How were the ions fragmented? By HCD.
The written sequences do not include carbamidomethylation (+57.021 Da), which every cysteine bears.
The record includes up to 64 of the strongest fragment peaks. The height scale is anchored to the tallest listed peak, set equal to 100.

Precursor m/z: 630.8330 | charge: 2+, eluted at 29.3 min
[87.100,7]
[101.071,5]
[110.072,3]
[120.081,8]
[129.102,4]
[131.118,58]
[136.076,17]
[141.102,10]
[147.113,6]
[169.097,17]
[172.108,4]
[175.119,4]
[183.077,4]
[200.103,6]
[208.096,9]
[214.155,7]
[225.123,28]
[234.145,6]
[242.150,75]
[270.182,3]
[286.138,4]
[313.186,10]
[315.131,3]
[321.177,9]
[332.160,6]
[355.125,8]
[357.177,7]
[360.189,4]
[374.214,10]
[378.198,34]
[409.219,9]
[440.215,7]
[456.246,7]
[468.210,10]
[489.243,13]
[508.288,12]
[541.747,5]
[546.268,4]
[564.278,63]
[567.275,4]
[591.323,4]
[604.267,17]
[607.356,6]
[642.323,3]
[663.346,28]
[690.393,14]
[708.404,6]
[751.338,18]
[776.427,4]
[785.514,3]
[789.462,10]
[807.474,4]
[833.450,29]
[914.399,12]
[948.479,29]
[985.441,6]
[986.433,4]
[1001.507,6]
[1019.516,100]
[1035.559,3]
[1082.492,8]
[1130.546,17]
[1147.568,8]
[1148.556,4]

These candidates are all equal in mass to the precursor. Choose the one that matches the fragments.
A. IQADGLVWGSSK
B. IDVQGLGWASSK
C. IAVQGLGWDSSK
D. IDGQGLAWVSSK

Final answer: A, IQADGLVWGSSK.

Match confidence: very strong
Assigned peaks:
101.071: imm. Q
129.102: y1-H2O
147.113: y1
172.108: internal QA-CO
200.103: internal QA
214.155: a2
225.123: b2-NH3
234.145: y2
242.150: b2
270.182: internal GLV
286.138: internal DGL
313.186: b3
315.131: internal QAD
321.177: y3
357.177: internal ADGL
360.189: y4-H2O
378.198: y4
468.210: b5-NH3
546.268: y5-H2O
564.278: y5
663.346: y6
776.427: y7
833.450: y8
948.479: y9
1001.507: y10-H2O
1019.516: y10
1130.546: y11-NH3
1147.568: y11